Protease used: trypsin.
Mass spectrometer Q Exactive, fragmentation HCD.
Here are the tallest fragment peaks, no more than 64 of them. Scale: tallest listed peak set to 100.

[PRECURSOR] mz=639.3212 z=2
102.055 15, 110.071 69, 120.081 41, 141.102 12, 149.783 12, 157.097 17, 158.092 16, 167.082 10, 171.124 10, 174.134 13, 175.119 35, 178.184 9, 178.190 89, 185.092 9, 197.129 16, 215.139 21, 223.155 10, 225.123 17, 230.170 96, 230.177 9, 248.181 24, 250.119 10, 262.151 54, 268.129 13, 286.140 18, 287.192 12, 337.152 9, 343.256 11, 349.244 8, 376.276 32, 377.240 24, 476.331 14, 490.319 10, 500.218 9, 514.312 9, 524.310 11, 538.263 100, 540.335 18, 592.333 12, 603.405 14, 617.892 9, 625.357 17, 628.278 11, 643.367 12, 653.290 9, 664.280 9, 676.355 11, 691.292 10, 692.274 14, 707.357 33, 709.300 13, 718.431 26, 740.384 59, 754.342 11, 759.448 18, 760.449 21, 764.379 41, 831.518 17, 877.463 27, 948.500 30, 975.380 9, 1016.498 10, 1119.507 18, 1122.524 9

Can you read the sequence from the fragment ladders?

The neutral mass of the precursor (m/z 639.3212, 2+) is 1276.628 Da.

y series, C-terminal end first, starting from the mass of water plus a proton (19.018):
y1 175.119: +156.101 = R
y2 262.151: +87.032 = S
y4 538.263: +276.112 = maybe E + F; order not shown
y5 653.290: +115.027 = perhaps D
y6 754.342: +101.052 = T
Whole peptide (MH+) minus the last y ion: 523.29 = perhaps F + F, after taking off the terminal +229.16

Here is the b series, read from the N-terminus and starting from a proton (1.007):
b1 377.240: +376.233 = F with the terminal +229.16
b2 524.310: +147.070 = F
b3 625.357: +101.047 = T
b4 740.384: +115.027 = perhaps D
b6 1016.498: +276.114 = maybe E + F; order not shown
The whole peptide (MH+ - H2O) lies 243.13 above the last b ion, matching maybe R + S; order not shown

These singly charged ions give only part of the sequence: [+229.1629]-FFT[gap 115.027][gap 276.114]SR.

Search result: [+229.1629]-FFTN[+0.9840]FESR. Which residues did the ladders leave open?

Gap 115.027 -> N[+0.9840] (115.027)
Gap 276.114 -> FE (276.111)
Whole peptide: calculated 1276.629 Da, measured 1276.628.

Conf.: firm, 99%
Assigned peaks:
  102.055 E immonium
  120.081 F immonium
  158.092 y1-NH3
  175.119 y1
  230.170 cleaved tag
  262.151 y2
  349.244 a1
  377.240 b1
  524.310 b2
  538.263 y4
  625.357 b3
  653.290 y5
  740.384 b4
  754.342 y6
  1016.498 b6